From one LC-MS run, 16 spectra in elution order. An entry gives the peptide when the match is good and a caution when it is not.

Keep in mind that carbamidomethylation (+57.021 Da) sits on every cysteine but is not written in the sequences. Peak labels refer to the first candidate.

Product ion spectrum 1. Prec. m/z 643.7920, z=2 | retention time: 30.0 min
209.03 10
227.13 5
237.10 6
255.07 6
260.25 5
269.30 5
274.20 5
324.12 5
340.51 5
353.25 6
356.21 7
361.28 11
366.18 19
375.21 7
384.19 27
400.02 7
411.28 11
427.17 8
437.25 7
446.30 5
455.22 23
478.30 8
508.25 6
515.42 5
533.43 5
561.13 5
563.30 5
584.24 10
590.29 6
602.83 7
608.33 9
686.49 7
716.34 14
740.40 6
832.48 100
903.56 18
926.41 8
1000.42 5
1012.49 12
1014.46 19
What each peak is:
361.28	y3
563.30	y5
832.48	y8
903.56	y9
384.19	b3
455.22	b4
926.41	b9
366.18	b3-H2O
437.25	b4-H2O
356.21	a3
427.17	a4
Peptide candidates:
1. MDHAPATSDVDK, probability 90%
Theoretical neutral mass: 1285.5609 Da
Protein: 40S ribosomal protein S17, putative (CGC20_12800, E9BJZ5)
Taxon: Leishmania donovani

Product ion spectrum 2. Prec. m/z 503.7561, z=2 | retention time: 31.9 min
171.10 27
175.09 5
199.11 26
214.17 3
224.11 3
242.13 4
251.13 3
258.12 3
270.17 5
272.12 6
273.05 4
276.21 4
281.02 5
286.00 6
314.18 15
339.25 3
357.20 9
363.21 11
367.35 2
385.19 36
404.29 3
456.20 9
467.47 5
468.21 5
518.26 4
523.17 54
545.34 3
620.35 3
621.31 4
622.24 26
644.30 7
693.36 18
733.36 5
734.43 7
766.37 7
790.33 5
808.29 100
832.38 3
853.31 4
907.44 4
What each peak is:
175.09	y1
276.21	y2
363.21	y3
523.17	y4
622.24	y5
693.36	y6
808.29	y7
907.44	y8
199.11	b2
314.18	b3
385.19	b4
644.30	b6
832.38	b8
258.12	y2-H2O
790.33	y7-H2O
171.10	a2
357.20	a4
456.20	a5
Peptide candidates:
1. VVDAVCSTR, probability 99%
Theoretical neutral mass: 1005.4913 Da

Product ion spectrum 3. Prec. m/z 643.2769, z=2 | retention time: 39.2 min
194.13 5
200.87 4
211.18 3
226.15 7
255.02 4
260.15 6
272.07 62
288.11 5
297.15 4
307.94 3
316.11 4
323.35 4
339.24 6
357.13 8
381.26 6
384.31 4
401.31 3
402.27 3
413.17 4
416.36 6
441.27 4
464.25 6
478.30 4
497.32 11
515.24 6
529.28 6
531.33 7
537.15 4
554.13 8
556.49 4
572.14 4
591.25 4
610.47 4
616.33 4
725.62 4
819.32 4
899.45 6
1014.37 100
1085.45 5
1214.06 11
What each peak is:
272.07	y2
899.45	b9
1014.37	b10
Peptide candidates:
1. MGICGEHGGDPR, probability 80%

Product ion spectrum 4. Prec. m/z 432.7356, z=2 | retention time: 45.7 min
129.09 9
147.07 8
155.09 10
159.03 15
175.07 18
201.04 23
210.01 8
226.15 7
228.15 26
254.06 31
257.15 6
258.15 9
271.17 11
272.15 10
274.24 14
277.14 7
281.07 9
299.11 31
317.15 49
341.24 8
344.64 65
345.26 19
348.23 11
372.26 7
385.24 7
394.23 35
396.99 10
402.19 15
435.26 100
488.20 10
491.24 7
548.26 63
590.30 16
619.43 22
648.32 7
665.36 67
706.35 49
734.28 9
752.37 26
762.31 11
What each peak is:
175.07	y1
435.26	y3
548.26	y4
619.43	y5
706.35	y6
159.03	b2
317.15	b4
228.15	b3-H2O
299.11	b4-H2O
402.19	a5
Peptide candidates:
1. ASSALPYR, probability 99%
Theoretical neutral mass: 863.4501 Da

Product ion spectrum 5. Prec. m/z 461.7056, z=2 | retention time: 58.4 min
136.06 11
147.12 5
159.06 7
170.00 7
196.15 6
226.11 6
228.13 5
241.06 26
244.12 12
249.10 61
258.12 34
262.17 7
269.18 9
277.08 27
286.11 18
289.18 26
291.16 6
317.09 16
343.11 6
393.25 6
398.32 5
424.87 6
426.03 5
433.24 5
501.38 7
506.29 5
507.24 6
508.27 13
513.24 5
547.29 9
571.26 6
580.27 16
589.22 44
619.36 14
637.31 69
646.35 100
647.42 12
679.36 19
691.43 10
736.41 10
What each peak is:
147.12	y1
262.17	y2
393.25	y3
508.27	y4
637.31	y5
736.41	y6
286.11	b2
244.12	y2-H2O
619.36	y5-H2O
269.18	b2-NH3
513.24	b4-NH3
258.12	a2
Peptide candidates:
1. WVEDMDK, probability 99%
Theoretical neutral mass: 921.3902 Da

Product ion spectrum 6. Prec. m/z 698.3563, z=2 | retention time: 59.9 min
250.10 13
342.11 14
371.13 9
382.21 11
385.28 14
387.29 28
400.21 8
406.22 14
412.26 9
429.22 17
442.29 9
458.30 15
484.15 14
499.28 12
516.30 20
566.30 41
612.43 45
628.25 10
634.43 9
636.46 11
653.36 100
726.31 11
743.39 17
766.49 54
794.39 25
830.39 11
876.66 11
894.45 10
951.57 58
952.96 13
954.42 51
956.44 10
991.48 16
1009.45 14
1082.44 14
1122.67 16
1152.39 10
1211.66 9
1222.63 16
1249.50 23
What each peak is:
387.29	y3
516.30	y4
653.36	y5
766.49	y6
894.45	y7
951.57	y8
612.43	y11++
743.39	b8
1009.45	b10
1122.67	b11
499.28	y4-NH3
636.46	y5-NH3
484.15	b6-H2O
726.31	b8-NH3
991.48	b10-H2O
Peptide candidates:
1. GDNSAGQLHEIVR, probability 99%
Theoretical neutral mass: 1394.6902 Da

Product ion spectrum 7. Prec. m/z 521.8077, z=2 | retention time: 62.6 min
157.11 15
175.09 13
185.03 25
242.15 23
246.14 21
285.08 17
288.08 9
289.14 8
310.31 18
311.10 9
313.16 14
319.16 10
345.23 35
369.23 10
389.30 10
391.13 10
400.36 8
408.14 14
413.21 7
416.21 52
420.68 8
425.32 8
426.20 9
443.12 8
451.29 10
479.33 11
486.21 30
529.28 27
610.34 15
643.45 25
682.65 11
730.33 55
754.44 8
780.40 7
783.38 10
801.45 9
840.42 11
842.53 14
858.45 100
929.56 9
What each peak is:
175.09	y1
246.14	y2
345.23	y3
416.21	y4
529.28	y5
643.45	y6
730.33	y7
801.45	y8
858.45	y9
929.56	y10
185.03	b2
242.15	b3
313.16	b4
400.36	b5
783.38	y8-H2O
610.34	b7-NH3
780.40	b9-NH3
285.08	a4
486.21	a6
157.11	a2 or y1-H2O
840.42	y9-H2O or a10
Peptide candidates:
1. LAGASNLAVAR, probability 99%
Theoretical neutral mass: 1041.5931 Da

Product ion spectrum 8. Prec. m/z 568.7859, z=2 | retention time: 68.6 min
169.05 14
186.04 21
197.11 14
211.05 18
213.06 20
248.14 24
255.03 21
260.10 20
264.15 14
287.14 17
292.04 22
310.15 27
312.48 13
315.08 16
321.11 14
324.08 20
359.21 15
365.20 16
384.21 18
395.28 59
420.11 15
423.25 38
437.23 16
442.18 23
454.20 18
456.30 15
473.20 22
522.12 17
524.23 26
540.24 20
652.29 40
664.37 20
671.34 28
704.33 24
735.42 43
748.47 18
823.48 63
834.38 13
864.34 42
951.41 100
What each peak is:
365.20	y3
664.37	y6
735.42	y7
864.34	y8
951.41	y9
186.04	b2
473.20	b5
169.05	b2-NH3
255.03	b3-H2O
384.21	b4-H2O
Peptide candidates:
1. NASEAEVAAFK, probability 99%
Theoretical neutral mass: 1135.5510 Da

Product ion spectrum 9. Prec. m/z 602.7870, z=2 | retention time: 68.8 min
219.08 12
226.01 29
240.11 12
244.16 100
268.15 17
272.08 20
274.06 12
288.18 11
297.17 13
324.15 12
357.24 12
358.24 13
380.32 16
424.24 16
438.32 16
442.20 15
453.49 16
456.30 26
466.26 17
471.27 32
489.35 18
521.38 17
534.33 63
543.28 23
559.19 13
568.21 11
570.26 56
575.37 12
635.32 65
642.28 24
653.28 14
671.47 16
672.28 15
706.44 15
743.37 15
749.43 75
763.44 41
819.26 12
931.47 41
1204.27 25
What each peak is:
534.33	y4
635.32	y5
706.44	y6
763.44	y7
931.47	y9
466.26	y9++
559.19	y11++
274.06	b3
442.20	b5
570.26	b7
272.08	y2-H2O
424.24	b5-H2O
653.28	b8-H2O
471.27	a6
Peptide candidates:
1. SADPAGATPFDR, probability 99%
Theoretical neutral mass: 1203.5520 Da

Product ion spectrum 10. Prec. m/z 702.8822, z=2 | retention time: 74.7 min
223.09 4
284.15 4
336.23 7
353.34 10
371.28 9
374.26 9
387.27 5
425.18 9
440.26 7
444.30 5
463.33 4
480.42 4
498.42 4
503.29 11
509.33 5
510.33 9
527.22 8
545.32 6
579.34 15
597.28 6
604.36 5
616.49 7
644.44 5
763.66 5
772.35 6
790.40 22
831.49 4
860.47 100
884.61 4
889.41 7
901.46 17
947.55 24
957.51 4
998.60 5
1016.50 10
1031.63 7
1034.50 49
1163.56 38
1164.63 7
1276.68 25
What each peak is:
374.26	y3
503.29	y4
616.49	y5
860.47	y7
947.55	y8
1034.50	y9
1163.56	y10
1276.68	y11
371.28	b3
545.32	b5
1031.63	b9
1016.50	y9-H2O
353.34	b3-H2O
440.26	b4-H2O
527.22	b5-H2O
772.35	b7-NH3
884.61	b8-H2O
1164.63	y10 M+1
Peptide candidates:
1. KLESSPFIEQAR, probability 99%
Theoretical neutral mass: 1403.7409 Da

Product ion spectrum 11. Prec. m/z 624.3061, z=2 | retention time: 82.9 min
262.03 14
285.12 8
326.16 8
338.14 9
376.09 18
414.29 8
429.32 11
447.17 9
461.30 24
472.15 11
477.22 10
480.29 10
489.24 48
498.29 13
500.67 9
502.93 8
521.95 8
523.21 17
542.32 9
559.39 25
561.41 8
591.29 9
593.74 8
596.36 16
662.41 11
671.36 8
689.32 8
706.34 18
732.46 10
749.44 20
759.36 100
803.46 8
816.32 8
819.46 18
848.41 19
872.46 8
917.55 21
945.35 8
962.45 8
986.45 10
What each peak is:
591.29	y5
662.41	y6
759.36	y7
872.46	y8
986.45	y9
262.03	b2
376.09	b3
489.24	b4
472.15	b4-NH3
461.30	a4
Peptide candidates:
1. NFNIPAAQCGR, probability 99%
Theoretical neutral mass: 1246.5877 Da
Protein: Succinyl-CoA:3-ketoacid-coenzyme A transferase (CGC20_10225, A0A3Q8IMK1)
Taxon: Leishmania donovani

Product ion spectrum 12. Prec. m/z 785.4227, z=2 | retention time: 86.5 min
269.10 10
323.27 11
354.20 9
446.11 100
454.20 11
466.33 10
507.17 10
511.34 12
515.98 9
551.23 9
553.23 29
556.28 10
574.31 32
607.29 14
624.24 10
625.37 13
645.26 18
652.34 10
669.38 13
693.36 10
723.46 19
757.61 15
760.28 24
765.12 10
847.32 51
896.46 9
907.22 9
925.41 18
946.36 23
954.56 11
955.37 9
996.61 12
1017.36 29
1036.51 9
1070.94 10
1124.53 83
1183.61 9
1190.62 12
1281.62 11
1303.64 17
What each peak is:
446.11	y4
574.31	y5
645.26	y6
760.28	y7
847.32	y8
946.36	y9
1017.36	y10
553.23	b6
624.24	b7
723.46	b8
925.41	b10
996.61	b11
1124.53	b12
556.28	y5-H2O
1183.61	y12-H2O
607.29	b7-NH3
454.20	a5
Peptide candidates:
1. VAPTLAAVSDAQPSSR, probability 90%
Theoretical neutral mass: 1568.8158 Da

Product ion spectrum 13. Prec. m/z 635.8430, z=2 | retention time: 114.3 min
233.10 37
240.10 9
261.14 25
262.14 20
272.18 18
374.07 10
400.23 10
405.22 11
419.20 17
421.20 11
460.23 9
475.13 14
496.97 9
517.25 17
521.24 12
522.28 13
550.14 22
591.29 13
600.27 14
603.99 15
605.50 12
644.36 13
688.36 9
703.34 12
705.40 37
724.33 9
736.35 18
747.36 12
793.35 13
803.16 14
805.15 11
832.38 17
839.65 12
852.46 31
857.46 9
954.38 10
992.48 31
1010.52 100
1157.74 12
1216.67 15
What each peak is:
475.13	y5
705.40	y7
852.46	y8
1010.52	y10
261.14	b2
419.20	b4
954.38	b9
688.36	y7-NH3
992.48	y10-H2O
233.10	a2
Peptide candidates:
1. IFGTFTEASAVK, probability 99%
Theoretical neutral mass: 1269.6605 Da
Protein: Ribosomal protein L1a, putative (CGC20_25535, A0A3S5H7L0)
Taxon: Leishmania donovani

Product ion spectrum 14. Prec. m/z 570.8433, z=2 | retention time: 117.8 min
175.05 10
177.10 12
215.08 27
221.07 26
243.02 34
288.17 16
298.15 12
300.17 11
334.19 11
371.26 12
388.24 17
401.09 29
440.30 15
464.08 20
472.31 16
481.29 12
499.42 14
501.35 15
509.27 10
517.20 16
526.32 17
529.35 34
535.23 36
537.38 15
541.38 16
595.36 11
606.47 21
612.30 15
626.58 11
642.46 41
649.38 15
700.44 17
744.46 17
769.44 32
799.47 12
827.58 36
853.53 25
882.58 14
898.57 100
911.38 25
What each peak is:
175.05	y1
288.17	y2
529.35	y4
642.46	y5
827.58	y7
898.57	y8
243.02	b2
371.26	b4
612.30	b6
853.53	b8
481.29	b5-H2O
595.36	b6-NH3
215.08	a2
Peptide candidates:
1. IEAGQLQLLR, probability 99%
Theoretical neutral mass: 1139.6663 Da

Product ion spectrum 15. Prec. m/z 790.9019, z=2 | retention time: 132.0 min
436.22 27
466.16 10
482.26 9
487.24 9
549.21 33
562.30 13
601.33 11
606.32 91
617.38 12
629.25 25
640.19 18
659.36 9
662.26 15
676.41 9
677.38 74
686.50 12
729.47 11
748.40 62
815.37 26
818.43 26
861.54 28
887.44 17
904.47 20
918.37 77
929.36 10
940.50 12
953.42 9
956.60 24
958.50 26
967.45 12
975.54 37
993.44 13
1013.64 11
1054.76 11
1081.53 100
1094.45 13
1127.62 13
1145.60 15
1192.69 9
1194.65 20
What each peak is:
436.22	y3
549.21	y4
606.32	y5
677.38	y6
748.40	y7
861.54	y8
918.37	y9
1081.53	y10
1194.65	y11
904.47	b9
975.54	b10
1145.60	b12
659.36	y6-H2O
482.26	b5-H2O
815.37	b8-H2O
887.44	b9-NH3
958.50	b10-NH3
1127.62	b12-H2O
Peptide candidates:
1. ANNSIYGLAAGICTR, probability 99%
Theoretical neutral mass: 1579.7777 Da
Protein: Aldehyde dehydrogenase family protein (CGC20_26690, A0A3S7WZ18)
Taxon: Leishmania donovani

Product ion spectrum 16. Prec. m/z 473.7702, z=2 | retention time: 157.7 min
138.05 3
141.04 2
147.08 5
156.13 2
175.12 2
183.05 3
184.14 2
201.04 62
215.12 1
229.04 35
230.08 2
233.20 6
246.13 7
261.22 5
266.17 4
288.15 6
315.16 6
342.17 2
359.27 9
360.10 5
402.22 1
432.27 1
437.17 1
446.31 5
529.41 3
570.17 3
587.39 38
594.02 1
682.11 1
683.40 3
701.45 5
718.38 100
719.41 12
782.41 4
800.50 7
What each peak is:
147.08	y1
246.13	y2
359.27	y3
587.39	y5
718.38	y6
229.04	b2
800.50	b7
570.17	b5-H2O
683.40	b6-H2O
782.41	b7-H2O
201.04	a2
719.41	y6 M+1
Peptide candidates:
1. DLMDILVK, probability 99%
Theoretical neutral mass: 945.5205 Da

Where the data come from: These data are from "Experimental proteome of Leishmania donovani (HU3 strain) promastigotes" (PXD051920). Sample organism: Leishmania donovani. Sample conditions: strain: HU3; material: promastigote cells; time: mid-logarithmic growth phase; medium: RPMI with 10% fetal bovine serum and hemin. The peptides result from digestion with trypsin. Recorded on LTQ Orbitrap Velos. Fragment masses are of low resolution, good to about 0.5 m/z.